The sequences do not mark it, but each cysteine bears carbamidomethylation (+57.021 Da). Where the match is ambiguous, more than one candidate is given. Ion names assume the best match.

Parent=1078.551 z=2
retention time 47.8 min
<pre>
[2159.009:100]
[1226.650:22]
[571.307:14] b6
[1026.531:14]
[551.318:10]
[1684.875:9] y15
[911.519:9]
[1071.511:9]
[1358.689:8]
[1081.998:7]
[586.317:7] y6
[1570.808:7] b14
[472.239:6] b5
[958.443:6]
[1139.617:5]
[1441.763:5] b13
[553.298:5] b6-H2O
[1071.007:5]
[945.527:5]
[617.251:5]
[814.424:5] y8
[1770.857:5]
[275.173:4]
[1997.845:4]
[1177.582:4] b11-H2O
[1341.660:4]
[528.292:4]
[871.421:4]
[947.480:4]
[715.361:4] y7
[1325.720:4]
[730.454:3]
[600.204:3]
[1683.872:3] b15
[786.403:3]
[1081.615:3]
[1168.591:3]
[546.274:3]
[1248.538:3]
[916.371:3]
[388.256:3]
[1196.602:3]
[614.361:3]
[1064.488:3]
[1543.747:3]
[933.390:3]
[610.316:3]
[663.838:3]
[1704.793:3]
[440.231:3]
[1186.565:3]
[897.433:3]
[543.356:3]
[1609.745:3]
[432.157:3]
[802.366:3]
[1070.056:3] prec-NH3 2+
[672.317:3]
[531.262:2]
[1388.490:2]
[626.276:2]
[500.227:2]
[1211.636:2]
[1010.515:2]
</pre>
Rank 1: AGTELVNFLSYFVELGTQPA
Match confidence: 70%
Not ruled out: something unlisted (prob. 30%)
Measured neutral mass: 2155.087 Da

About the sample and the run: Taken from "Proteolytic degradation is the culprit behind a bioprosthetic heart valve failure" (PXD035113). Species sampled: Homo sapiens. Digestion protease: trypsin. Instrument | maXis.